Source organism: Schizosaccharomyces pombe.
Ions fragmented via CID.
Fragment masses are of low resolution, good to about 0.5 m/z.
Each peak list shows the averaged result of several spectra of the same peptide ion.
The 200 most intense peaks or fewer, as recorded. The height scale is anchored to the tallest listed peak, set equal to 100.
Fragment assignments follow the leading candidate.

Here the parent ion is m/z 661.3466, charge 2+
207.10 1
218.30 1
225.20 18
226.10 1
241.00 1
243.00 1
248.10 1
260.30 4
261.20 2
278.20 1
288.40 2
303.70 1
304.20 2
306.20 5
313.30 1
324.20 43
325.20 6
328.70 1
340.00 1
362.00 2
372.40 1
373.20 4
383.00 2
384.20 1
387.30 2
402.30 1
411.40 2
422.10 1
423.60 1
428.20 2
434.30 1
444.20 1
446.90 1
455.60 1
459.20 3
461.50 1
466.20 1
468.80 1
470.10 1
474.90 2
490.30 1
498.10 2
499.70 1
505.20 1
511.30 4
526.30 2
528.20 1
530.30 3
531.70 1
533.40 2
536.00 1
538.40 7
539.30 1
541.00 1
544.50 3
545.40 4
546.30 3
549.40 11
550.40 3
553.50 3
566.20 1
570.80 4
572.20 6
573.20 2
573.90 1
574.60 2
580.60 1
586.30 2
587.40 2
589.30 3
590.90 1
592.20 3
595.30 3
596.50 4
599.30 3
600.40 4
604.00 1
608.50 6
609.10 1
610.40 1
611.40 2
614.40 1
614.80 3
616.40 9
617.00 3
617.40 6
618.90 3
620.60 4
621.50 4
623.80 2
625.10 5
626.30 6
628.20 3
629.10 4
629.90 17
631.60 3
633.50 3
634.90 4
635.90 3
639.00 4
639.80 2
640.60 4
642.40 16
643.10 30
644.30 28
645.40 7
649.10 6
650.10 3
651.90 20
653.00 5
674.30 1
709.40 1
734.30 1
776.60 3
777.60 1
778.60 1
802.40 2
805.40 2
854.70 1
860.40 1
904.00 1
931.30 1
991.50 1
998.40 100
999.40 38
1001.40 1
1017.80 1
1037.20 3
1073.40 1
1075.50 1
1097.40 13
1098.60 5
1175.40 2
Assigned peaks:
  225.20 b2
  306.20 b3-H2O
  324.20 b3
  526.30 y5-H2O
  549.40 y10++
  649.10 b6
  650.10 b6 isotope
  651.90 prec-H2O++
  998.40 y9
  999.40 y9 isotope
  1097.40 y10
  1098.60 y10 isotope
Likeliest peptide: SHVPVEENAAIR, probability 99%
Chemical formula: C56H92N18O19; Calculated mass: 1320.6786 Da; Backbone bonds with an ion: 3 of 11; Source protein: Vacuolar membrane protein pep3 (pep3, O74925); Protein's organism: Schizosaccharomyces pombe; Residues whose order the peaks leave open: S1-H2, P4-E6, E7-R12